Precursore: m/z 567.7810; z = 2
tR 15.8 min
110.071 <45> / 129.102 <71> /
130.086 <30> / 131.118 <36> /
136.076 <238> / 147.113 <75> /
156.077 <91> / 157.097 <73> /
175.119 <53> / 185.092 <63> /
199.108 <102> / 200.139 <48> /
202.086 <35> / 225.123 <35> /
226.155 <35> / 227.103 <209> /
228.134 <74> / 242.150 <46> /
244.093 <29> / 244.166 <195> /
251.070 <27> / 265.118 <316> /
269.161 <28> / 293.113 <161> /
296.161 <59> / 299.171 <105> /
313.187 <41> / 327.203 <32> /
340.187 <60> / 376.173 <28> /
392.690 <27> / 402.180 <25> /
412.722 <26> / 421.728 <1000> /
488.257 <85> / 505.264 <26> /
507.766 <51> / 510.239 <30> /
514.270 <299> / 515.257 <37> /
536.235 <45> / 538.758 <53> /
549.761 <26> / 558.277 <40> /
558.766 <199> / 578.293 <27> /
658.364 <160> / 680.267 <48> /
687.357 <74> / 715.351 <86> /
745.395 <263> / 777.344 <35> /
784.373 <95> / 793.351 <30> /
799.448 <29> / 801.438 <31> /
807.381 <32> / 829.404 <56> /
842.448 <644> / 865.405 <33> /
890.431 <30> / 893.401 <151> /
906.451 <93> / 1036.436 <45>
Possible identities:
  YEPSGINAQR (99%)
Elemental formula: C48H75N15O17
Calculated mass: 1133.5465 Da
Precursor error: +0.8 ppm
Explained intensity: 57%
From protein: 1-phosphatidylinositol 4,5-bisphosphate phosphodiesterase beta-2 (PLCB2, Q00722)
Protein positions: 274-283
Taxon: Homo sapiens
Measured neutral mass: 1133.547 Da
Order not shown by the fragments: Y1-E2, G5-I6, N7-Q9
Ions assigned: 136.076 = Y immonium | 157.097 = PS-CO internal | 175.119 = y1 | 185.092 = PS internal | 199.108 = EP-CO internal | 200.139 = IN-CO internal | 227.103 = EP internal | 228.134 = IN internal | 265.118 = a2 | 293.113 = b2 | 299.171 = INA internal | 412.722 = y8-H2O(2+) | 421.728 = y8(2+) | 488.257 = y4 | 658.364 = y6 | 745.395 = y7 | 842.448 = y8

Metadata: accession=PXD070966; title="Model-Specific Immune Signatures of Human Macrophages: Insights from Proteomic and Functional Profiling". Taxonomy: Homo sapiens. The study compares the proteomes of primary human blood monocyte-derived macrophages with the macrophage-like cell line models THP-1 and BLaER1. Cells were left untreated or stimulated with IFN-gamma or IL-4 for 6, 24 or 48 hours and analysed by label-free proteomics alongside metabolic assays. These runs are primary macrophages from one donor, IFN-gamma-stimulated or untreated at 48 hours. Sample details: material: PBMC-derived macrophages; treatment: IFN-gamma; dose: 10 ng/mL; time: 48 h; medium: RPMI-1640 with 5% human serum and M-CSF. Cleaved with trypsin. The instrument was Orbitrap Exploris 480, and the fragmentation method was HCD.